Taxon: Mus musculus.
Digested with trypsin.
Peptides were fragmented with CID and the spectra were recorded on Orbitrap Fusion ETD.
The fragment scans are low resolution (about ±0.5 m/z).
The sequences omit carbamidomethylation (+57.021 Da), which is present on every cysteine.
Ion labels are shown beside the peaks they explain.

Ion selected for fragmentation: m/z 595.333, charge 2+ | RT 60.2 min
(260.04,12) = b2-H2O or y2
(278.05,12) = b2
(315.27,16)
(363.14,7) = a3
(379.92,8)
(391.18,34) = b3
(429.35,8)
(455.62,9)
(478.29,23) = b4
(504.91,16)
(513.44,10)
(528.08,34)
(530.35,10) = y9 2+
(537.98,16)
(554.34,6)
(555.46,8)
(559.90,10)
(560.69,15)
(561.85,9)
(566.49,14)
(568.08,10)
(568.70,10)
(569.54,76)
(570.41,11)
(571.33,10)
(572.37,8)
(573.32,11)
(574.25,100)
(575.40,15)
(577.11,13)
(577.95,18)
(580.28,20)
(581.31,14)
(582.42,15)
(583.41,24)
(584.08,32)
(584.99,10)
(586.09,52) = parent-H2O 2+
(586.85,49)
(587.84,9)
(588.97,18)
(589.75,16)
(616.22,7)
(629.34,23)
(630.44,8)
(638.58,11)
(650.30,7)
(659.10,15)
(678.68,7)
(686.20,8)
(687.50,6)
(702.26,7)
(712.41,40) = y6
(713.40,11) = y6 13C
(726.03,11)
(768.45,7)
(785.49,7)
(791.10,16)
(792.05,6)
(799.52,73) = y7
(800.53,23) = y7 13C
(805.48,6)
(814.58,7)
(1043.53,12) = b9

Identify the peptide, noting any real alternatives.
* [Carbamyl]-SFLSPNQILK	0.85

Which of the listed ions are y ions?
y6, y7 and y9.

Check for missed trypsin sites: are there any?
Zero missed sites.